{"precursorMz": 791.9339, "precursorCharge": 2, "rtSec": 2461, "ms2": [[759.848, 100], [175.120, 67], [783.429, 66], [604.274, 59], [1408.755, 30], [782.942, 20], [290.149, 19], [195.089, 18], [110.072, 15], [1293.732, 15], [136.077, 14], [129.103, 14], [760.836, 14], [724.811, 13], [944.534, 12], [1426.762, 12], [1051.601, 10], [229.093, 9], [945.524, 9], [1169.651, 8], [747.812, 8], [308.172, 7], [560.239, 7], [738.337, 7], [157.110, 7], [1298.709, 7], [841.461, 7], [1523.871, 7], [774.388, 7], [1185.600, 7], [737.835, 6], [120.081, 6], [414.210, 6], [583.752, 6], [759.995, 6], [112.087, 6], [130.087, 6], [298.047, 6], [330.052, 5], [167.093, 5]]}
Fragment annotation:
y1	175.120
y2	290.149
y10	1169.651
y11	1298.709
y12	1426.762
b3	414.210
b7	841.461
b9	1051.601
b11	1293.732
b12	1408.755
y1-H2O	157.110
prec-H2O^2	782.942
prec-NH3^2	783.429
immonium R-NH3	112.087
Sequence: RQELLNSPLIEDR
Probability correct: 99%
PTMs: none | Calculated monoisotopic mass: 1581.8475 Da | Bonds covered: 7 of 12 | Source protein: DNA-directed RNA polymerase, mitochondrial (RPO41, P13433) | Residues: 1275-1287 | Observed mass: 1581.853 Da

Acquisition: This one is from Saccharomyces cerevisiae. Sample conditions: material: mitochondria; genotype: fmp40 deletion; method: Orbitrap Exploris 480, DDA positive mode. Proteins were cut into peptides with trypsin. The technique used to fragment the peptides was HCD.